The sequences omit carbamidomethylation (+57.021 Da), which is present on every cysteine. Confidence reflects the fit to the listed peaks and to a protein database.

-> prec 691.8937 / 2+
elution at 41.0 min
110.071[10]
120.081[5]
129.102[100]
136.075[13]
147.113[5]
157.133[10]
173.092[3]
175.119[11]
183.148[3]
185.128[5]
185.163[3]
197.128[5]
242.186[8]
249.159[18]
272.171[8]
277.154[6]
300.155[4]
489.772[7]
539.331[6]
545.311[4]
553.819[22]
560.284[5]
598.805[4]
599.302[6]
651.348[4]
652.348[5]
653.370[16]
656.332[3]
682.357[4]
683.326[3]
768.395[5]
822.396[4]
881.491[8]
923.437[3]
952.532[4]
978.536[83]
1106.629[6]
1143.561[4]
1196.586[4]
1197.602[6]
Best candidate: YLKPLDNPAVPR - high, 99%
Molecular formula: C64H103N17O17 | Backbone bonds with an ion: 8 of 11 | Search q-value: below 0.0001 | Precursor neutral mass: 1381.773 Da | Order not fixed by the main ion series: Y1-L2, P8-V10
Ions assigned:
* 175.119 = y1
* 272.171 = y2
* 539.331 = y5
* 653.370 = y6
* 768.395 = y7
* 881.491 = y8
* 978.536 = y9
* 489.772 = y9++
* 1106.629 = y10
* 553.819 = y10++
* 277.154 = b2
* 545.311 = y10-NH3++
* 249.159 = a2
* 197.128 = int(VP)
* 242.186 = int(LK)
* 136.075 = Imm-Y

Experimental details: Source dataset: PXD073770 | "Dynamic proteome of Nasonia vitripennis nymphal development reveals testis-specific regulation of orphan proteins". Taxon: Nasonia vitripennis. Digestion was done with trypsin. The experiment used Q Exactive HF as its mass spectrometer.